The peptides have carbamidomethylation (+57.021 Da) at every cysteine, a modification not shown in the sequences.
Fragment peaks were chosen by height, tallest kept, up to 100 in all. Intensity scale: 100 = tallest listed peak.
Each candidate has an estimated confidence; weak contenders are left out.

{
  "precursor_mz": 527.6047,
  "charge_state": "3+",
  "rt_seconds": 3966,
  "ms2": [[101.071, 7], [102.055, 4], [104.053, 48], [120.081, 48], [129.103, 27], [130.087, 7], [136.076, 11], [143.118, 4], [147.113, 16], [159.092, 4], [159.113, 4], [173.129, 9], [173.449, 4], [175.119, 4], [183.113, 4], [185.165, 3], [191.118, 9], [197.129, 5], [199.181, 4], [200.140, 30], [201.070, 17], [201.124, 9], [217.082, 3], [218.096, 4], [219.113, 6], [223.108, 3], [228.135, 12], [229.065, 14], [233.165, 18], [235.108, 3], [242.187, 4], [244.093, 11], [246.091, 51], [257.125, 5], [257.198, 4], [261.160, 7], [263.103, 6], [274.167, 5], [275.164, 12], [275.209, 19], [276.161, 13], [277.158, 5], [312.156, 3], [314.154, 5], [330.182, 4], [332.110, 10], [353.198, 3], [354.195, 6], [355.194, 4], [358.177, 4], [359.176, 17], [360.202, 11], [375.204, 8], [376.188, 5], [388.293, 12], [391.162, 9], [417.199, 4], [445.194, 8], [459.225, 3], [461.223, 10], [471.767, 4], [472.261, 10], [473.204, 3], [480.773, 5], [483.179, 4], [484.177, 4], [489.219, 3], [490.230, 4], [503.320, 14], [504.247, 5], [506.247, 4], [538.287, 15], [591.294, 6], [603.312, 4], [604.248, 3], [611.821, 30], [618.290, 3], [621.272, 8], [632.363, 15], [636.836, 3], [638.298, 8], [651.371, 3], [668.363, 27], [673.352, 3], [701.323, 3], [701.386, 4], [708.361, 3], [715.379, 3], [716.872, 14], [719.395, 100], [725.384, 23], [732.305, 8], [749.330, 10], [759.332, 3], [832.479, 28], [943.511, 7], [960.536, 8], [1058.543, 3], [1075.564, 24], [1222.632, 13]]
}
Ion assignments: 719.395 is y6; 246.091 is b2; 104.053 is immonium M; 120.081 is immonium F; 611.821 is y10²⁺; 200.140 is internal NL-CO; 832.479 is y7; 129.103 is y1-H2O; 668.363 is y11²⁺; 1075.564 is y9; 725.384 is y12²⁺; 275.209 is y2; 233.165 is internal LF-CO; 359.176 is b3; 147.113 is y1; 632.363 is y5; 538.287 is y9²⁺; 716.872 is y12-NH3²⁺; 503.320 is y4; 229.065 is b2-NH3; 1222.632 is y10; 228.135 is internal NL; 388.293 is y3; 244.093 is internal DQ; 360.202 is y6²⁺; 749.330 is b6; 472.261 is y8-NH3²⁺; 332.110 is internal SED; 201.124 is internal IS; 391.162 is internal FDQ; 173.129 is internal IS-CO; 621.272 is b5; 960.536 is y8; 732.305 is b6-NH3; 445.194 is internal ISED; 375.204 is internal NLF; 943.511 is y8-NH3; 130.087 is y1-NH3; 261.160 is internal LF; 101.071 is immonium Q; 263.103 is internal FD; 376.188 is internal LFD; 504.247 is internal LFDQ; 480.773 is y8²⁺; 506.247 is b4; 183.113 is internal IS-H2O; 242.187 is internal IK; 471.767 is y8-H2O²⁺; 218.096 is a2; 490.230 is internal NLFD; 603.312 is y10-NH3²⁺; 102.055 is immonium E; 257.198 is y2-H2O; 701.386 is y6-H2O; 1058.543 is y9-NH3; 235.108 is internal FD-CO; 604.248 is b5-NH3; 489.219 is b4-NH3; 217.082 is internal SE
Rank 1: MNLFDQISEDIKK
Confidence in the match: near certain, 99%
Chemical formula: C69H113N17O23S | Monoisotopic mass: 1579.7916 Da | Precursor error: +0.4 ppm | Share of listed intensity explained: 80%

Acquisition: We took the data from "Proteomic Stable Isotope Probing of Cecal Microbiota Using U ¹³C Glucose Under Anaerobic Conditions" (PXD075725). The sample: organism: mouse cecal microbiota; treatment: 100% U-13C glucose labelling; medium: deoxygenated M9 medium with 0.3 g/L sodium thioglycolate; setting: anaerobic incubation. Digested with trypsin. These are HCD spectra acquired on Orbitrap Fusion Lumos.